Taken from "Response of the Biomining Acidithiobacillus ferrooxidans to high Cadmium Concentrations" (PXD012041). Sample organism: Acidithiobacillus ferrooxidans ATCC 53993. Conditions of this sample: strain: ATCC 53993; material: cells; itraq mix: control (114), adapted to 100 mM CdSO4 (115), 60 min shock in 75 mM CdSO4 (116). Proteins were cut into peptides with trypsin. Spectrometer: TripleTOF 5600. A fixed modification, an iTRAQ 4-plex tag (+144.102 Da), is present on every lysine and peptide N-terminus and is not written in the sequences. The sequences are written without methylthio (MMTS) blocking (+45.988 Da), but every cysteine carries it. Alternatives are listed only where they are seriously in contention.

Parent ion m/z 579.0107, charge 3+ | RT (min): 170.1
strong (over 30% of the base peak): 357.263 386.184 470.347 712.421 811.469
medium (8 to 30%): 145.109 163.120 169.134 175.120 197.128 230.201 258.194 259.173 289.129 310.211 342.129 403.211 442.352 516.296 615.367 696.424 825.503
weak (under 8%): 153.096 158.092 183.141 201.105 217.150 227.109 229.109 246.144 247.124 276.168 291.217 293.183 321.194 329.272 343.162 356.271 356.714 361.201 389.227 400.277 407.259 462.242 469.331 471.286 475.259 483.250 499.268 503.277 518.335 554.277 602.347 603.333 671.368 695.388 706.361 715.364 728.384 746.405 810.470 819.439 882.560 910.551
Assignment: LVLPEDVLPVLPMR (secure)
Molecular formula: C78[13C]3H139N18[15N]O20S
Monoisotopic mass: 1734.0235 Da
Precursor mass error: -7.6 ppm
Cleavages seen: 10 of 13
Source protein: Lon protease (lon-2, B7J6T4)
Taxon: Acidithiobacillus ferrooxidans
Peak annotations: 175.120 is y1, 403.211 is y3, 516.296 is y4, 615.367 is y5, 712.421 is y6, 356.714 is y6 2+, 825.503 is y7, 258.194 is b1, 357.263 is b2, 470.347 is b3, 811.469 is b6, 910.551 is b7, 158.092 is y1-NH3, 289.129 is y2-NH3, 386.184 is y3-NH3, 499.268 is y4-NH3, 695.388 is y6-NH3, 230.201 is a1, 329.272 is a2, 442.352 is a3, 169.134 is int PV-CO, 197.128 is int PV, 310.211 is int VLP, 342.129 is int PED, 145.109 is whole tag